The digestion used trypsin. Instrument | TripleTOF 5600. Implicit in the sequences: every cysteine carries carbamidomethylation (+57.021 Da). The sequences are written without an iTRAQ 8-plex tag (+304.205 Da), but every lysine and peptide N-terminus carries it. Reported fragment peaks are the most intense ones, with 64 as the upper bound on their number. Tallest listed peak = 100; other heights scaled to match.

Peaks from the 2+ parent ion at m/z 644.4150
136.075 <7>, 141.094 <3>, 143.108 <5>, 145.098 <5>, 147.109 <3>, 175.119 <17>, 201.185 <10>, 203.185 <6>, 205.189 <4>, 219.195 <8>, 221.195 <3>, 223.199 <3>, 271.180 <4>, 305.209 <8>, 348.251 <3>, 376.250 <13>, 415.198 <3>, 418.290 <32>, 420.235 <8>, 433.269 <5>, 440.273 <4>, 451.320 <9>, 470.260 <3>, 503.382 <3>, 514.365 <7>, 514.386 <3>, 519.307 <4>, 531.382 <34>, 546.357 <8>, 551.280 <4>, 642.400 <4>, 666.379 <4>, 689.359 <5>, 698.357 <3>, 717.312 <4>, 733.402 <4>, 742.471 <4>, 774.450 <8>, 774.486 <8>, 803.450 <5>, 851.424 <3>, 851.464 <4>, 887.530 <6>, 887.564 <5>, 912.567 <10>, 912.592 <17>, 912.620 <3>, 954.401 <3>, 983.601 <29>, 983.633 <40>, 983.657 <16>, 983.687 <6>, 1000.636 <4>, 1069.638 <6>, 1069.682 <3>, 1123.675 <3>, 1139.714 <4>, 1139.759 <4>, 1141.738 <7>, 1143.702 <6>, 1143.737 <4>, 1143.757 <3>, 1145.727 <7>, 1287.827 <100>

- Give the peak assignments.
  175.119 = y1 | 514.365 = y4 | 742.471 = y6 | 912.592 = y8 | 376.250 = b1 | 433.269 = b2 | 546.357 = b3 | 887.564 = b6 | 1000.636 = b7 | 271.180 = y2-NH3 | 348.251 = a1 | 1287.827 = parent

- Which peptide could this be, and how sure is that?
  AGLVELLLR
Posterior probability: 99%

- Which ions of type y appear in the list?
  y1, y4, y6 and y8.

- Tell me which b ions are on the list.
  b1, b2, b3, b6 and b7.